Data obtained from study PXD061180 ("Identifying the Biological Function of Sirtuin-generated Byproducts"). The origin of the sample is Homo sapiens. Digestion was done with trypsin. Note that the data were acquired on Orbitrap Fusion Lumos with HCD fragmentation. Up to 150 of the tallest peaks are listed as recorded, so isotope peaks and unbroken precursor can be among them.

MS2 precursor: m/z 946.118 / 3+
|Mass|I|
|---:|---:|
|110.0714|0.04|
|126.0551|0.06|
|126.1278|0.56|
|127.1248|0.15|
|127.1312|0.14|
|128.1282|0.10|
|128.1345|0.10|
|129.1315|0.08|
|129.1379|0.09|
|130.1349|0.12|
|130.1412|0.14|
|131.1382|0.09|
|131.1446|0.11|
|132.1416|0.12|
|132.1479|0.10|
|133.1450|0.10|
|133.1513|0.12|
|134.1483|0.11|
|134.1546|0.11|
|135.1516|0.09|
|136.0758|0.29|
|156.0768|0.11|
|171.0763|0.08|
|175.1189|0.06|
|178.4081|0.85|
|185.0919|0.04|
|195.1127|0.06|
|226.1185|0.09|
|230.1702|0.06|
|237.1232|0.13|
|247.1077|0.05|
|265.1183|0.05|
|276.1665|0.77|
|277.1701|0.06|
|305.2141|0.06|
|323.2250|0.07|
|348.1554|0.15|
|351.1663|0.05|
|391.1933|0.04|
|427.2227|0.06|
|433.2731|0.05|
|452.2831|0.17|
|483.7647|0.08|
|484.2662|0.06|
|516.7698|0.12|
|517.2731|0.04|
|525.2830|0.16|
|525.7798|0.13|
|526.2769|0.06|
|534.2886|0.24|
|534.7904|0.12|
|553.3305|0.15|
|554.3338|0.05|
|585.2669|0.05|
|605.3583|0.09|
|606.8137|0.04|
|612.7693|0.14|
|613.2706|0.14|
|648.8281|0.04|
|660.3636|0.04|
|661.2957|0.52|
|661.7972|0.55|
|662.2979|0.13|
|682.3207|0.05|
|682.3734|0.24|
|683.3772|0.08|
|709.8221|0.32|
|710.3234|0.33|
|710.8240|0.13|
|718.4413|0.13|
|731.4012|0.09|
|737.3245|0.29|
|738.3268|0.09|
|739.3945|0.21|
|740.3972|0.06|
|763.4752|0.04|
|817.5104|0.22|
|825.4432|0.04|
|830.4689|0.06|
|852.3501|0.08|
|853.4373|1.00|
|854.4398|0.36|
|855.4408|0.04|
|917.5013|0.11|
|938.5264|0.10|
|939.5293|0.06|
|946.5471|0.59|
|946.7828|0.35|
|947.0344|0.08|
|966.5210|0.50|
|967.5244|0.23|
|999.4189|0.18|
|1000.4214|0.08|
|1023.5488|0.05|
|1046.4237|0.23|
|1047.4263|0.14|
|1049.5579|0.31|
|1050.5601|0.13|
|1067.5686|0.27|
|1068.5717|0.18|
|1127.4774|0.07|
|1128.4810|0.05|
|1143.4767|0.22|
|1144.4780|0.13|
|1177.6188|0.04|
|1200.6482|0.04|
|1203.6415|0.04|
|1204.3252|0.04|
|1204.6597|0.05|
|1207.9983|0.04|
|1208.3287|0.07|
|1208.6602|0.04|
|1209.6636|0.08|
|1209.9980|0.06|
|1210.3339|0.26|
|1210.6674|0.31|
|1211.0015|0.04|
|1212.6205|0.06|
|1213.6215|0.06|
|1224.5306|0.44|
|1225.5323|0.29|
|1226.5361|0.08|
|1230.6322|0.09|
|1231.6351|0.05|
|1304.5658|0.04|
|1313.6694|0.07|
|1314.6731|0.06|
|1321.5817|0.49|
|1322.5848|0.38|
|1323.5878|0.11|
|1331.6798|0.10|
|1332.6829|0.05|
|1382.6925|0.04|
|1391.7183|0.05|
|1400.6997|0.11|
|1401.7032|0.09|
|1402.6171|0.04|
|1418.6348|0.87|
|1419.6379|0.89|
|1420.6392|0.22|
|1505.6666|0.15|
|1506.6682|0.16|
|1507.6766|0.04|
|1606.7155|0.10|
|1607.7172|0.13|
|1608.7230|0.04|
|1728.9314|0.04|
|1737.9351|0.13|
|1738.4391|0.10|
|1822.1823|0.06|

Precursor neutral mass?
It is 2835.332 Da, since (m/z − 1.00728) × 3 gives that value.

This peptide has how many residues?
22 amino acid residues.

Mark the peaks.
126.1278 tag reporter, 127.1248 tag reporter, 127.1312 tag reporter, 128.1282 tag reporter, 128.1345 tag reporter, 129.1315 tag reporter, 129.1379 tag reporter, 130.1349 tag reporter, 130.1412 tag reporter, 131.1382 tag reporter, 131.1446 tag reporter, 132.1416 tag reporter, 132.1479 tag reporter, 133.1450 tag reporter, 133.1513 tag reporter, 134.1483 tag reporter, 134.1546 tag reporter, 135.1516 tag reporter, 136.0758 Y immonium, 175.1189 y(1), 185.0919 internal SP, 195.1127 internal PP, 226.1185 internal PQ, 237.1232 y(4)-17^2, 247.1077 internal TY-18, 265.1183 internal TY, 276.1665 y(2), 277.1701 y(2)+i, 305.2141 intact tag, 391.1933 y(3), 452.2831 b(1), 553.3305 b(2), 554.3338 b(2)+i, 585.2669 internal PPQFD, 612.7693 y(10)^2, 613.2706 y(10)^2+i, 661.2957 y(11)^2, 661.7972 y(11)^2+i, 662.2979 y(11)^2+2i, 682.3207 internal PPPQFD, 682.3734 b(3), 683.3772 b(3)+i, 709.8221 y(12)^2, 710.3234 y(12)^2+i, 710.8240 y(12)^2+2i, 737.3245 y(6), 738.3268 y(6)+i, 739.3945 b(4), 740.3972 b(4)+i, 825.4432 a(5), 852.3501 y(7), 853.4373 b(5), 854.4398 b(5)+i, 855.4408 b(5)+2i, 938.5264 a(6), 939.5293 a(6)+i, 966.5210 b(6), 967.5244 b(6)+i, 999.4189 y(8), 1000.4214 y(8)+i, 1049.5579 b(7)-18, 1050.5601 b(7)-18+i, 1067.5686 b(7), 1068.5717 b(7)+i, 1127.4774 y(9), 1128.4810 y(9)+i, 1212.6205 b(8)-18, 1213.6215 b(8)-18+i, 1224.5306 y(10), 1225.5323 y(10)+i, 1226.5361 y(10)+2i, 1230.6322 b(8), 1231.6351 b(8)+i, 1304.5658 y(11)-17, 1313.6694 b(9)-18, 1314.6731 b(9)-18+i, 1321.5817 y(11), 1322.5848 y(11)+i, 1323.5878 y(11)+2i, 1331.6798 b(9), 1332.6829 b(9)+i, 1400.6997 b(10)-18, 1401.7032 b(10)-18+i, 1418.6348 y(12), 1419.6379 y(12)+i, 1420.6392 y(12)+2i, 1505.6666 y(13), 1506.6682 y(13)+i, 1507.6766 y(13)+2i, 1606.7155 y(14), 1607.7172 y(14)+i, 1608.7230 y(14)+2i

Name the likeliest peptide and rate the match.
- [+304.2071]-FTEGNITYTSPPPQFDSC[+57.0215]VDTR	0.99

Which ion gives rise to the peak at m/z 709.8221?
Peak m/z 709.8221 -> y(12)^2: the last 12 residues (PPPQFDSCVDTR), charge 2+.

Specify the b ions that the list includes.
b1, b2, b3, b4, b5, b6, b7, b8 and b9.

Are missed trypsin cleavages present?
Count: 0.